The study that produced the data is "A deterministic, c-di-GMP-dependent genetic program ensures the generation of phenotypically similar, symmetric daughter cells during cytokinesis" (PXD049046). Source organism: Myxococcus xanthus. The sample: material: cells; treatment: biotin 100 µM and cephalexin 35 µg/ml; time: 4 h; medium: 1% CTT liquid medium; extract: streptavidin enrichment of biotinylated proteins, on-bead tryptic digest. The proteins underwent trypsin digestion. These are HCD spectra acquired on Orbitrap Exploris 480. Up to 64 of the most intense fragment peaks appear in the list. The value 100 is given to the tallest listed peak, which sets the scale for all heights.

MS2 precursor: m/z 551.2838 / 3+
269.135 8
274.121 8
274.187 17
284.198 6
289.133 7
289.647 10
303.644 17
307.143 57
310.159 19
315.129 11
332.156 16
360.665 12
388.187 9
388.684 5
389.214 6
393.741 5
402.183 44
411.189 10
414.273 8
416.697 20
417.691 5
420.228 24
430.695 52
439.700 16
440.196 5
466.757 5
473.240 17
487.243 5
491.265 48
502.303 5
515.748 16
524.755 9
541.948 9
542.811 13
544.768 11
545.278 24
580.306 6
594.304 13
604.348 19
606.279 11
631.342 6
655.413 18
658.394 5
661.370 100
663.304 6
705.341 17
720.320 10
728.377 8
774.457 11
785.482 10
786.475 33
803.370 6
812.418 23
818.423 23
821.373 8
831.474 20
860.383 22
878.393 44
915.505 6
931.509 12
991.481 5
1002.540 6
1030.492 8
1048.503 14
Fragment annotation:
307.143 y2 +C[+57.0215]K
420.228 y3 +I
491.265 y4 +A
604.348 y5 +L
661.370 y6 +G
774.457 y7 +L
831.474 y8 +G
606.279 b4
303.644 b4^2+
663.304 b5 +G
332.156 b5^2+
720.320 b6 +G
360.665 b6^2+
821.373 b7 +T
411.189 b7^2+
878.393 b8 +G
439.700 b8^2+
991.481 b9 +L
1048.503 b10 +G
524.755 b10^2+
289.133 y2-18
915.505 y9-17
402.183 b7-18^2+
860.383 b8-18
430.695 b8-18^2+
1030.492 b10-18
515.748 b10-18^2+
545.278 parent-18^3+
274.121 internal IC[+57.0215]
284.198 internal LGL
ID: HGGK[+226.0776]GGTGLGLAIC[+57.0215]K, 90%
Calculated monoisotopic mass: 1650.8334 Da | Precursor error: -2.3 ppm | Protein match: histidine kinase (HNV28_01545, A0A4Y6CCL2)